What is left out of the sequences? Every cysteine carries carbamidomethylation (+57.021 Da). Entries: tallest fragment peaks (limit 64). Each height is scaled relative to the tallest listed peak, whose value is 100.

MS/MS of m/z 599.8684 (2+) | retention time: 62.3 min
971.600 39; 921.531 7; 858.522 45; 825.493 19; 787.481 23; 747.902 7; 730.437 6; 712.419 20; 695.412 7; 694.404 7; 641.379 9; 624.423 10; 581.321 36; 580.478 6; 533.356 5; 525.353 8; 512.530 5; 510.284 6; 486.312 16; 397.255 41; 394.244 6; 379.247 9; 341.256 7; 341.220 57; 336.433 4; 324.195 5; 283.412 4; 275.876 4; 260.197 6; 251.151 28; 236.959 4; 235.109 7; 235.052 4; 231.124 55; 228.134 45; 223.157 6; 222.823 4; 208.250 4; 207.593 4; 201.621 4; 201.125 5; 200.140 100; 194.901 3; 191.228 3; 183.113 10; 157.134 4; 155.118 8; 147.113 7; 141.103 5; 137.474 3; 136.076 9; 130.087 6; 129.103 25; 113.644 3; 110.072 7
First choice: NLLAYVKHLK
Certainty: near certain, 99%
Calculated mass: 1197.7234 Da | Error: -0.9 ppm | Matched intensity: 65% | Observed mass: 1197.722 Da | Residues whose order the peaks leave open: N1-L2
Identified fragments:
m/z 147.113: y1
m/z 260.197: y2
m/z 397.255: y3
m/z 525.353: y4
m/z 624.423: y5
m/z 787.481: y6
m/z 394.244: y6^2
m/z 858.522: y7
m/z 971.600: y8
m/z 486.312: y8^2
m/z 228.134: b2
m/z 341.220: b3
m/z 129.103: y1-H2O
m/z 130.087: y1-NH3
m/z 379.247: y3-H2O
m/z 324.195: b3-NH3
m/z 921.531: b8-H2O
m/z 200.140: a2
m/z 223.157: HL-CO internal
m/z 235.109: AY internal
m/z 251.151: HL internal
m/z 110.072: immonium H
m/z 136.076: immonium Y

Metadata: The analysed material came from Homo sapiens. Peptide fragmentation: HCD.